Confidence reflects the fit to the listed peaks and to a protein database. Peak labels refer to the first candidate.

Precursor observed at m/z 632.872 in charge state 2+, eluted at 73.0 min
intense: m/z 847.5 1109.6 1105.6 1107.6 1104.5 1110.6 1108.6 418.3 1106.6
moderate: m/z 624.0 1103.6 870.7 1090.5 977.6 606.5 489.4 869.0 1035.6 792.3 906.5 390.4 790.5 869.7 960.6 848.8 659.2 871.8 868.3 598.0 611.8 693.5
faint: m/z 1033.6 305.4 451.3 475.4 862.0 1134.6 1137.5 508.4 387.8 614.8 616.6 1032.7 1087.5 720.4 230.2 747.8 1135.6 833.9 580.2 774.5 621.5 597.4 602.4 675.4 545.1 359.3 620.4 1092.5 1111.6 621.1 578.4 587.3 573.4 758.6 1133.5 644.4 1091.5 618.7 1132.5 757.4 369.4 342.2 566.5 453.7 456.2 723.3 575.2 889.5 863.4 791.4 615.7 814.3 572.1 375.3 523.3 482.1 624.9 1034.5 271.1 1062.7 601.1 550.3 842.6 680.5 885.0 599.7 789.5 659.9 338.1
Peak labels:
| m/z | ion |
|---|---|
| 359.3 | y3 |
| 390.4 | a1 |
| 418.3 | b1 |
| 475.4 | b2 |
| 578.4 | a3 |
| 606.5 | b3 |
| 624.0 | precursor-H2O^2 |
| 675.4 | b4-H2O |
| 693.5 | b4 |
| 774.5 | b5-H2O |
| 790.5 | y7 |
| 791.4 | y7 M+1 |
| 847.5 | y8 |
| 889.5 | b6-NH3 |
| 906.5 | b6 |
| 960.6 | b7-NH3 |
| 977.6 | b7 |
| 1062.7 | a8 |
| 1090.5 | b8 |
| 1091.5 | b8 M+1 |
Likeliest peptide: (+304.21)-IGMSVNALR
Confidence in the match: 0.99
Lower-ranked matches: none
Elemental formula: C48[13C]7H98N14[15N]2O15S; Calculated mass: 1263.7294 Da; Bonds covered: 7 of 8; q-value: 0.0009; From protein: Transcription elongation factor A protein 1 (Tcea1, P10711); Position in protein: 46-54; Species: Mus musculus

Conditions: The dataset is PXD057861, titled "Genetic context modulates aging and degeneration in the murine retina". The biological material was derived from Mus musculus. Protein digestion was performed with trypsin. Measured on Orbitrap Eclipse (CID). MS2 resolution: low (0.5 m/z tolerance).